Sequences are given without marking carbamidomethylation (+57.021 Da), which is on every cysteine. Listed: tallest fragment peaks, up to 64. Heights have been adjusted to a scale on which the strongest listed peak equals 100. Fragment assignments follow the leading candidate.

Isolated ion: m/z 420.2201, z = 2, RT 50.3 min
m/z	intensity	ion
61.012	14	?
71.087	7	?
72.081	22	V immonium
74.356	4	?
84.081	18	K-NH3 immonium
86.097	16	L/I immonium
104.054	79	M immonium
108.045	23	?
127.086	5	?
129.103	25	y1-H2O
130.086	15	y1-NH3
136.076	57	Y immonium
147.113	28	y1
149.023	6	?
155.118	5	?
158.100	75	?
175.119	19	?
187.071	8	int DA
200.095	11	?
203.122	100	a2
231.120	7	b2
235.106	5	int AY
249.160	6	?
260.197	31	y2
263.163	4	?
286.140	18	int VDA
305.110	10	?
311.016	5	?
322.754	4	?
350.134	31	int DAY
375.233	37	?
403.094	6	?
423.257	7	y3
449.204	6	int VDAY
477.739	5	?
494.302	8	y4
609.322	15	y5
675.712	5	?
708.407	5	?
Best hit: MVDAYLK (50%) or MVDAYIK (50%)
Observed mass: 838.426 Da

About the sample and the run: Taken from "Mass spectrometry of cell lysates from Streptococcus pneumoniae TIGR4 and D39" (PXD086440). Species in the dataset: Streptococcus pneumoniae TIGR4 and Streptococcus pneumoniae D39. Experimental condition: strain: TIGR4; genotype: wild type; material: cell lysate; extract: size-exclusion fractions 4-5, >10 kDa, SDS-PAGE band. The digest was prepared with trypsin. The instrument was Q Exactive HF.